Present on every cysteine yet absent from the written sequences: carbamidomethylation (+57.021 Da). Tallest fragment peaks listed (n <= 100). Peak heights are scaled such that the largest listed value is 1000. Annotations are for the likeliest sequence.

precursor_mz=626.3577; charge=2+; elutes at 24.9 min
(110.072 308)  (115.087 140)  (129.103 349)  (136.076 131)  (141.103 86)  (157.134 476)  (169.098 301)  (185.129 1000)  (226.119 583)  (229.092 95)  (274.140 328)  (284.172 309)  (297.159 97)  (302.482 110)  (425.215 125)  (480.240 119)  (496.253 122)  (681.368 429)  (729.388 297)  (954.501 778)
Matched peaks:
- 274.14: y3 +PAS
- 729.39: y8
- 954.50: y10 +PQ
- 185.13: b2 +AL
- 157.13: a2
- 141.10: int(PA-CO)
- 169.10: int(PA)
- 226.12: int(PQ)
- 425.22: int(PQAQ)
- 496.25: int(PQAQA)
Peptide: ALIPQAQAGKPAS
Est. probability: 90%
Theoretical neutral mass: 1250.6983 Da
Precursor error: +2.0 ppm
Intensity explained: 66%
Cleavages seen: 4 of 12
Residues whose order the peaks leave open: A1-L2, P4-Q5, A6-K10, P11-S13

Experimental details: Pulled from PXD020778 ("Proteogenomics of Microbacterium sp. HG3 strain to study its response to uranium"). Taxonomy: Microbacterium sp. Experimental condition: strain: HG3. Digested with trypsin. These spectra were measured on Q Exactive HF.